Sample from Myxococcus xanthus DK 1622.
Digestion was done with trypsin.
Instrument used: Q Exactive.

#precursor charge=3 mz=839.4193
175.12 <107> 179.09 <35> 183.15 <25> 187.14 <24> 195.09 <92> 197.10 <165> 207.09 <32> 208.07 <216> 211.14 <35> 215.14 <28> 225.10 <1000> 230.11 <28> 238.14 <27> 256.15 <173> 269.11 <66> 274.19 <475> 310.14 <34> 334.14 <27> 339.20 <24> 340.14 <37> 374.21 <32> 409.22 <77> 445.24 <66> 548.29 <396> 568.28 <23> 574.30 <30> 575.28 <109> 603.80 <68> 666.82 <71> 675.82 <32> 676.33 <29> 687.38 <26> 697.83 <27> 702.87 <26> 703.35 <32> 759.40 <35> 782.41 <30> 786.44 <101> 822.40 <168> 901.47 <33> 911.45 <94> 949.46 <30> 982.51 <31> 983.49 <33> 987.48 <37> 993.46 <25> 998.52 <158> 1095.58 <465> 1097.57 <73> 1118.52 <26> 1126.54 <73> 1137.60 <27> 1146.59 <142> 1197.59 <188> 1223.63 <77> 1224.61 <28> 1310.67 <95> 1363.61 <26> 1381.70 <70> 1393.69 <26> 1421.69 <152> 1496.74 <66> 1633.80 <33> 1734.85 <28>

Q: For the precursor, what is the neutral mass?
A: 2515.236 Da. Working: subtract the proton mass 1.00728 from the m/z, then multiply by 3.

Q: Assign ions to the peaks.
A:
- y_1, 175.12
- int(PL-CO), 183.15
- int(IT-CO), 187.14
- a_2, 197.10
- b_2-H2O, 207.09
- int(PL), 211.14
- int(IT), 215.14
- b_2, 225.10
- y_2, 274.19
- int(PPD), 310.14
- int(PLY), 374.21
- int(PLYA), 445.24
- y_10++, 548.29
- b_10++, 568.28
- y_5, 574.30
- b_11++, 603.80
- b_13-H2O++, 666.82
- b_13++, 675.82
- y_6, 687.38
- b_7, 782.41
- y_7, 786.44
- y_8, 901.47
- y_9, 998.52
- y_10, 1095.58
- y_22-H2O++, 1137.60
- y_22++, 1146.59
- y_12, 1223.63
- y_13, 1310.67
- y_14, 1381.70
- a_14, 1393.69
- b_14, 1421.69
- y_15, 1496.74
- y_16, 1633.80
- y_17, 1734.85

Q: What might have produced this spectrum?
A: SHPLYAITHDASGAPPDVINADVR
Confidence: very high
Alternative assignments: none in contention